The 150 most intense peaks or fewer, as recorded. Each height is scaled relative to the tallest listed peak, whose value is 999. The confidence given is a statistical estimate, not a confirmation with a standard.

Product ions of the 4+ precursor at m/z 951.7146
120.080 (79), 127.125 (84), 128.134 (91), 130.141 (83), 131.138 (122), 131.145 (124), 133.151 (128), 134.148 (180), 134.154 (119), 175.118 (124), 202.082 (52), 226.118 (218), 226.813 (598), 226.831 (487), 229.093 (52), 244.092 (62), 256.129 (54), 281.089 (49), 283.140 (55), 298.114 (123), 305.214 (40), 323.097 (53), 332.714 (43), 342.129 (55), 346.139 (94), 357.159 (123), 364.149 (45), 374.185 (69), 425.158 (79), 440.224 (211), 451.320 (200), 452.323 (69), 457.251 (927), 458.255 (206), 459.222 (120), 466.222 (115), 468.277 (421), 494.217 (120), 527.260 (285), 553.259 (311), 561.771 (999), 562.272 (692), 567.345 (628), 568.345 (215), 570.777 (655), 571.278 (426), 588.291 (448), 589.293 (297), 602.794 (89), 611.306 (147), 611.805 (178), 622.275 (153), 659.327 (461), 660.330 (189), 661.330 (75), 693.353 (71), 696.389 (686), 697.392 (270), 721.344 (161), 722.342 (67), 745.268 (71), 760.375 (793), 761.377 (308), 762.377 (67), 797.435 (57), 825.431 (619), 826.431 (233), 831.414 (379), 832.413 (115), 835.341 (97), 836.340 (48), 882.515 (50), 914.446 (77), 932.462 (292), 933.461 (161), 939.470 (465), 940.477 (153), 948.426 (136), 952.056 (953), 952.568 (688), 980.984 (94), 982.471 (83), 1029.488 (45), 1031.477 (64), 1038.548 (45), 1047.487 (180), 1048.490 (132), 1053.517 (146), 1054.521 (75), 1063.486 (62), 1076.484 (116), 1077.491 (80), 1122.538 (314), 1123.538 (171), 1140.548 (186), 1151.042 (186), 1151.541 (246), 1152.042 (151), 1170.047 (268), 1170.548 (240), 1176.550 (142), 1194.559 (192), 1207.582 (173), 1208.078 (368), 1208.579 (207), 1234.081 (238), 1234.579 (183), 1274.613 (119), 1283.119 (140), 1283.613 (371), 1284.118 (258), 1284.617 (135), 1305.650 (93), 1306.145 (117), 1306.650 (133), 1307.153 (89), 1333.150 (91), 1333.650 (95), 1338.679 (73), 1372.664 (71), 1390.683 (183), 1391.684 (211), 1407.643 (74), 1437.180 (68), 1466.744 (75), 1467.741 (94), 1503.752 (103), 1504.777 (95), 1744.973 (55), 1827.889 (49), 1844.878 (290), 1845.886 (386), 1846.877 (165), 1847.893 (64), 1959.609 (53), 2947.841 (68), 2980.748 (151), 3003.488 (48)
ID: [+304.2071]-YVEENNSVVGAPQMHPEDLPVFDTATAMPGQR [almost certain]
Mods: a TMTpro tag on the N-terminus | Calculated monoisotopic mass: 3802.8256 Da | Explained intensity: 61% | Protein: Vitamin B12-dependent ribonucleotide reductase (nrdJ, Q6MNP6) | Protein's organism: Bdellovibrio bacteriovorus | Observed mass: 3802.829 Da | Order not fixed by the main ion series: G10-A11, P12-H15, P16-D18, P20-V21, P29-Q31
Peak assignments: 457.251 y4, 760.375 y7, 696.389 b3, 567.345 b2, 825.431 b4, 939.470 b5, 659.327 y6, 588.291 y5, 468.277 b1, 1845.886 y17 M+1, 831.414 y8, 1283.613 y24++ M+1, 1208.078 b19++ M+1, 1122.538 b7-H2O, 761.377 y7 M+1, 589.293 y5 M+1, 932.462 y9, 1844.878 y17, 697.392 b3 M+1, 1284.118 y24++ M+2, 1151.541 b18++ M+1, 826.431 b4 M+1, 226.118 int PQ, 568.345 b2 M+1, 1391.684 y13 M+1, 440.224 y4-NH3, 1208.579 b19++ M+2, 458.255 y4 M+1, 1194.559 y11, 660.330 y6 M+1, 1140.548 b7, 1151.042 b18++, 1390.683 y13, 1047.487 y10, 134.148 reporter, 1207.582 b19++, 1123.538 b7-H2O M+1, 1846.877 y17 M+2, 933.461 y9 M+1, 940.477 b5 M+1, 1152.042 b18++ M+2, 1053.517 b6, 1176.550 y11-H2O, 1283.119 y24++, 1284.617 y24++ M+3, 1306.650 b21++ M+2, 1048.490 y10 M+1, 133.151 reporter, 175.118 y1, 131.145 reporter, 357.159 int PQM, 131.138 reporter, 494.217 int PQMH, 459.222 int PVFD, 134.154 reporter, 1306.145 b21++ M+1, 832.413 y8 M+1, 1503.752 y14, 346.139 int FDT-H2O, 1467.741 b11 M+1, 1305.650 b21++, 128.134 reporter, 1307.153 b21++ M+3, 127.125 reporter, 130.141 reporter, 982.471 y18-H2O++, 120.080 imm. F, 914.446 y9-H2O, 1054.521 b6 M+1, 661.330 y6 M+2, 1466.744 b11, 1338.679 b9, 1372.664 y13-H2O, 762.377 y7 M+2, 1847.893 y17 M+3, 244.092 int EN, 797.435 a4, 283.140 int PGQ, 342.129 int PED, 202.082 int NS, 229.093 int NN, 364.149 int FDT, 305.214 tag ion

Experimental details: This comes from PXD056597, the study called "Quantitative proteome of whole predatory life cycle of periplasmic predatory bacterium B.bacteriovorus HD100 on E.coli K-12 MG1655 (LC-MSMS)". In terms of species, the sample is from Bdellovibrio bacteriovorus HD100. Sample conditions: strain: HD100 and K-12 MG1655; material: cell pellet; genotype: wild type; medium: Ca/HEPES buffer. Protease for the digest: trypsin. MS used: Orbitrap Fusion Lumos.